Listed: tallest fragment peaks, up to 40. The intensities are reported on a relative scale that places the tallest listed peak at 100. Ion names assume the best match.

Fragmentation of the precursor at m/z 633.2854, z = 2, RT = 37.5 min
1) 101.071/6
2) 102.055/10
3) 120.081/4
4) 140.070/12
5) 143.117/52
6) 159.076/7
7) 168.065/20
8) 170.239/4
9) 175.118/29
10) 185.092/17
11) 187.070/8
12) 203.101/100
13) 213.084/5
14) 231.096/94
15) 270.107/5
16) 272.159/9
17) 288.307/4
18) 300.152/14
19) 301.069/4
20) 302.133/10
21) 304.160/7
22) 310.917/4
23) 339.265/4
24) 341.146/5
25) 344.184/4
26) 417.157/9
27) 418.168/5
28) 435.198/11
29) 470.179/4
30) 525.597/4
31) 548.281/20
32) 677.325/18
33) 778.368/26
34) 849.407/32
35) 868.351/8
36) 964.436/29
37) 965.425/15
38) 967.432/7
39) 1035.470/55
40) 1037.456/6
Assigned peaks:
* 203.101 = a2
* 231.096 = b2
* 1035.470 = y9
* 849.407 = y7
* 964.436 = y8
* 175.118 = y1
* 778.368 = y6
* 548.281 = y4
* 677.325 = y5
* 435.198 = y3
* 302.133 = b3
* 102.055 = imm. E
* 417.157 = b4
* 187.070 = AD internal
* 159.076 = AD-CO internal
* 304.160 = y2
* 418.168 = y3-NH3
* 213.084 = b2-H2O
* 470.179 = b5-H2O
Best candidate: TEADATEIMER
Confidence: 0.99
Formula: C50H84N14O22S; Calculated mass: 1264.5605 Da; Precursor mass error: -3.4 ppm; Explained intensity: 70%; Bond coverage: 9 of 10; Species: Nitrospira moscoviensis; Precursor neutral mass: 1264.556 Da

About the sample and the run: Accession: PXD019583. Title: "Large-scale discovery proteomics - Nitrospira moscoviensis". Derived from Nitrospira moscoviensis. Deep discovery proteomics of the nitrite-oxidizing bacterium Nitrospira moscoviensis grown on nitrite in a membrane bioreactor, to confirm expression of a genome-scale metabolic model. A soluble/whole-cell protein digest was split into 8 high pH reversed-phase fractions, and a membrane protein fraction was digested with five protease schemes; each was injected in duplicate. Sample conditions: run type: fraction series; strain: M-1; genome: NZ_CP011801.1; material: cells; medium: NOB mineral salts medium with nitrite; setting: membrane bioreactor, steady state; extract: soluble protein fraction, high pH reversed-phase fractionated; fraction: high pH fraction 1. The proteins underwent trypsin digestion. Note that the instrument was Q Exactive.